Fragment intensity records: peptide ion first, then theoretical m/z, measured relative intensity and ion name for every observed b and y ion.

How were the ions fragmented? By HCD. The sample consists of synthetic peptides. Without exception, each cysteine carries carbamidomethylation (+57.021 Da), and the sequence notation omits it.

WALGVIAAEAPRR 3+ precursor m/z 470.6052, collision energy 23
250.1586  2 y4++ / 258.1237  23 b2+ /
371.2078  3 b3+ / 385.7170  2 y7++ /
442.2591  9 y8++ / 491.7932  5 y9++ /
499.3099  2 y4+ / 520.3040  48 y10++ /
576.8460  100 y11++ / 612.3646  44 y12++ /
640.3817  5 b6+

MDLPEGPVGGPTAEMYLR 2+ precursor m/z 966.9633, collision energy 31
175.1190  9 y1+ / 247.0747  25 b2+ /
288.2030  3 y2+ / 360.1588  9 b3+ /
451.2664  5 y3+ / 457.2115  3 b4+ /
582.3068  11 y4+ / 586.2542  2 b5+ /
643.2756  3 b6+ / 645.8292  12 y12++ /
674.3399  24 y13++ / 711.3494  9 y5+ /
738.8612  3 y14++ / 782.3865  7 y6+ /
787.3876  85 y15++ / 839.3968  2 b8+ /
843.9296  15 y16++ / 883.4342  3 y7+ /
980.4870  34 y8+ / 1037.5084  40 y9+ /
1094.5299  100 y10+ / 1193.5983  13 y11+ /
1290.6511  58 y12+ / 1347.6726  53 y13+ /
1476.7151  22 y14+ / 1573.7679  28 y15+

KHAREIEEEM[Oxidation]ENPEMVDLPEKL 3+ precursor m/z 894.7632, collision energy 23
260.1969  17 y2+ / 266.1612  3 b2+ /
389.2395  3 y3+ / 432.7379  5 b7++ /
486.2922  78 y4+ / 497.2592  7 b8++ /
561.7805  14 b9++ / 585.8074  30 y10++ /
599.3763  34 y5+ / 635.2982  22 b10++ /
642.8289  6 y11++ / 699.8195  33 b11++ /
714.4033  21 y6+ / 735.4260  2 b6+ /
756.8410  100 b12++ / 805.3674  7 b13++ /
813.4716  14 y7+ / 845.3892  6 y14++ /
864.4686  5 b7+ / 869.8887  24 b14++ /
935.4089  21 b15++ / 944.5121  14 y8+ /
984.9431  20 b16++ / 993.5112  5 b8+ /
1042.4567  34 b17++ / 1073.5547  5 y9+ /
1098.9987  65 b18++ / 1122.5538  5 b9+ /
1147.5250  3 b19++ / 1170.6075  43 y10+ /
1209.0642  4 y20++ / 1212.0463  9 b20++ /
1277.5936  7 y21++ / 1284.6504  5 y11+ /
1512.6747  2 b12+